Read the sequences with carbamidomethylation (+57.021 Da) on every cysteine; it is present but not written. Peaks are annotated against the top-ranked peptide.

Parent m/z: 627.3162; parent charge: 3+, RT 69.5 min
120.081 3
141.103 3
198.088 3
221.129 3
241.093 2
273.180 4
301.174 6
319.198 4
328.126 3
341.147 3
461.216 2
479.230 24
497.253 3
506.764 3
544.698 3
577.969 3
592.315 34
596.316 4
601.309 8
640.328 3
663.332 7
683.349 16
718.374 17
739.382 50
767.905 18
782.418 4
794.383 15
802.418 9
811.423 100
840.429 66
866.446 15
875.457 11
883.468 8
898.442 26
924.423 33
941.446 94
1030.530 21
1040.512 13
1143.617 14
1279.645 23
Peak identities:
120.081: imm F
241.093: b2-H2O
319.198: y3
328.126: b3-H2O
341.147: int PGAD
461.216: y4-H2O
479.230: y4
592.315: y5
601.309: b5
640.328: y12²⁺
718.374: y13²⁺
739.382: y6
767.905: y14²⁺
802.418: y15-H2O²⁺
811.423: y15²⁺
840.429: y7
866.446: y16-H2O²⁺
875.457: y16²⁺
924.423: b9-NH3
941.446: b9
1040.512: b10
1279.645: y12
Match: [+43.0058]-SQSVRPGADVTFICTAK, highly likely
Molecular formula: C79H130N24O27S; Theoretical neutral mass: 1878.9258 Da; Precursor mass error: +0.5 ppm; Explained intensity: 79%; Bond coverage: 11 of 16; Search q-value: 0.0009; Protein: Basement membrane-specific heparan sulfate proteoglycan core protein (HSPG2, P98160); Protein positions: 1780-1796; Species: Homo sapiens; Neutral mass: 1878.927 Da; Order not shown by the fragments: P6-D9, T15-K17

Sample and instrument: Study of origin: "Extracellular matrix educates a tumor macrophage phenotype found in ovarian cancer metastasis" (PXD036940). Taxonomy: Homo sapiens. The study asks whether the tumor extracellular matrix directly educates tumor-associated macrophage phenotypes in ovarian cancer omental metastasis. Patient metastatic tissues were decellularized, and their ECM composition was profiled by ECM-focused proteomics; these profiles were grouped into ECM composition groups and related to disease score and immune cell counts. Monocytes were then cultured on the decellularized tissues. Experimental condition: clinical group: ovarian cancer metastasis; extract: ECM enrichment, urea solubilization, trypsin digest. Digestion enzyme: trypsin. Acquisition was done on Q Exactive.